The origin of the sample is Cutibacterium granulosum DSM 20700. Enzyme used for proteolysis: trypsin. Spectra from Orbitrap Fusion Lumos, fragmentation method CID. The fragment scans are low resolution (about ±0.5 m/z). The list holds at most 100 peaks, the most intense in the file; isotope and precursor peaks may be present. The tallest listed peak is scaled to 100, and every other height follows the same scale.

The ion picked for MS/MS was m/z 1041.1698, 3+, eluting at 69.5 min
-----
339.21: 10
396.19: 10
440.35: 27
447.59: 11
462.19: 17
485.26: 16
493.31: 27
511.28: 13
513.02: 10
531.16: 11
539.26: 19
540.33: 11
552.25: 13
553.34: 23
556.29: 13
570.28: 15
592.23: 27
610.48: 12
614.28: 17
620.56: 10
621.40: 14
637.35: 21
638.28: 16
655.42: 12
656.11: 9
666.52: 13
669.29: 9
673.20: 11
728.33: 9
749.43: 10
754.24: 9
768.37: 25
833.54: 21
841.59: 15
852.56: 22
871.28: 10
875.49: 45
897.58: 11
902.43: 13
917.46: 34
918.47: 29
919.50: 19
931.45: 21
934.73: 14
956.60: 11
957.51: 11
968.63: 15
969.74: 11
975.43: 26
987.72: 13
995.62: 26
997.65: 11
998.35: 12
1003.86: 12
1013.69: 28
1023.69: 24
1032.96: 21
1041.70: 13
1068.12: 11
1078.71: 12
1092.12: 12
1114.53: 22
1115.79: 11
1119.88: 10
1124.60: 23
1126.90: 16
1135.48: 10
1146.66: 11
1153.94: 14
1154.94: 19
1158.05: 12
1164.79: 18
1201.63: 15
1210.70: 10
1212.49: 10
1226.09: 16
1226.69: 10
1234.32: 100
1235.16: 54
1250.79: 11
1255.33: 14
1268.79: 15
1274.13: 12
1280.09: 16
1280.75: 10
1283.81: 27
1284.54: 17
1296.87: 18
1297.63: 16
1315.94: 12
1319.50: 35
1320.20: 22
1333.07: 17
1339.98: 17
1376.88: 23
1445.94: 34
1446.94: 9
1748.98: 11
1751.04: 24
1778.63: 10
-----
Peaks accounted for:
y3: 440.35
y4: 553.34
y5: 666.52
y7: 852.56
y9: 1114.53
y10: 1201.63
y15: 1748.98
y16(2+): 931.45
y19(2+): 1068.12
y22(2+): 1234.32
y23(2+): 1283.81
y24(2+): 1319.50
b5: 485.26
b6: 556.29
b7: 655.42
b22(2+): 1135.48
b6-NH3: 539.26
b7-H2O: 637.35
What it could be:
1. VDGVNAVC[+57.0215]ATADSLPFSSESFDSVIIHQR: 0.99
Elemental formula: C134H209N37O47S; Calculated mass: 3120.4822 Da; Error: +1.7 ppm; Cleavages seen: 12 of 28; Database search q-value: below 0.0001; Neutral mass: 3120.488 Da; Order not fixed by the main ion series: V1-N5, C8-T10, A11-S13, P15-E19, F21-D22, S23-V24, H27-R29